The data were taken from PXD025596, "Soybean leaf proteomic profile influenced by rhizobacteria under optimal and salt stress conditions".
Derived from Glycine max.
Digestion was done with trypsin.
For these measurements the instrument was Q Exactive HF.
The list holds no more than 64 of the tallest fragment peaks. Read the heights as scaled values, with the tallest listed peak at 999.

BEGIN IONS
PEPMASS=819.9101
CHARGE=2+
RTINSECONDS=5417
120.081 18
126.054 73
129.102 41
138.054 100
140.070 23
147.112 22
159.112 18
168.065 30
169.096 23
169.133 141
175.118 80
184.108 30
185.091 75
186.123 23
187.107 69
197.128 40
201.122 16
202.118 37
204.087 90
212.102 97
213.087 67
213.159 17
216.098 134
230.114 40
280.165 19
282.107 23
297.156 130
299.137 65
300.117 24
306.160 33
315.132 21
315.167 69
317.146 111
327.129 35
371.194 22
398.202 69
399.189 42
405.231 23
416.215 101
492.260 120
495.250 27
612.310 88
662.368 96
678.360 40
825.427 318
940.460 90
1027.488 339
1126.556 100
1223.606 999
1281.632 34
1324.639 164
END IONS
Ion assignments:
m/z 159.112: a2
m/z 169.096: b2-H2O
m/z 169.133: int PV-CO
m/z 175.118: y1
m/z 187.107: b2
m/z 197.128: int PV
m/z 201.122: int IS
m/z 202.118: int QT-CO
m/z 212.102: int QT-H2O
m/z 216.098: int SQ
m/z 230.114: int QT
m/z 297.156: b3-H2O
m/z 299.137: int SQT-H2O
m/z 306.160: y2
m/z 315.167: b3
m/z 317.146: int SQT
m/z 398.202: b4-H2O
m/z 399.189: b4-NH3
m/z 405.231: y3
m/z 416.215: b4
m/z 492.260: y4
m/z 495.250: b5-H2O
m/z 612.310: y11^2
m/z 662.368: y6
m/z 825.427: y7
m/z 940.460: y8
m/z 1027.488: y9
m/z 1126.556: y10
m/z 1223.606: y11
m/z 1324.639: y12
Plausible peptides:
1. VSQTPVSDYGISVMR (prob. 0.99)
Calculated mass: 1637.8083 Da; Cleavages seen: 12 of 14; Source protein: Uncharacterized protein (LOC100819290, I1NAC6); Protein positions: 34-48; Protein's organism: Glycine max; Neutral mass: 1637.806 Da; Order not fixed by the main ion series: V1-S2, G10-I11